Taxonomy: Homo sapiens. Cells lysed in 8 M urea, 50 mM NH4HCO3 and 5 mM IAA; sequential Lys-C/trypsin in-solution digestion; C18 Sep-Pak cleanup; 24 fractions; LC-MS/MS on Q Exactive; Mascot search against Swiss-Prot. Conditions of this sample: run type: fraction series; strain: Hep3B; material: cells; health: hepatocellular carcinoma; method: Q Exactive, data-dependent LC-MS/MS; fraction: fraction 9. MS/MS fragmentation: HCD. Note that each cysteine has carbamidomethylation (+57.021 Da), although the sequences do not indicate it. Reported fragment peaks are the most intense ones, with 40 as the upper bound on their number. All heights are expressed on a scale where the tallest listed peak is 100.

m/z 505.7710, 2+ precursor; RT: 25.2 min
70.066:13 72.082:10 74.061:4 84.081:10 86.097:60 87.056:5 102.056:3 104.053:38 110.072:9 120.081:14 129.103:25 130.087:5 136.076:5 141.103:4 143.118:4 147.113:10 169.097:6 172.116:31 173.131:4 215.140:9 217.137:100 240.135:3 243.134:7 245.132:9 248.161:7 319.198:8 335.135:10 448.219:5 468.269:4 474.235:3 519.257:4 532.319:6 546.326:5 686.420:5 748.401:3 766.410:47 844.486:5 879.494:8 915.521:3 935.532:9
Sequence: MIGYNLATK
Match probability: 99%
Precursor mass error: +0.8 ppm | Protein: Succinate--CoA ligase [GDP-forming] subunit beta, mitochondrial (SUCLG2, Q96I99) | Position in protein: 120-128
What each peak is:
74.06 immonium T
84.08 immonium K-17
86.10 immonium L/I
87.06 immonium N
104.05 immonium M
129.10 y1-18
130.09 y1-17
136.08 immonium Y
147.11 y1
217.14 a2
245.13 b2
248.16 y2
319.20 y3
335.14 GYN internal
448.22 IGYN internal
546.33 y5
748.40 y7-18
766.41 y7
879.49 y8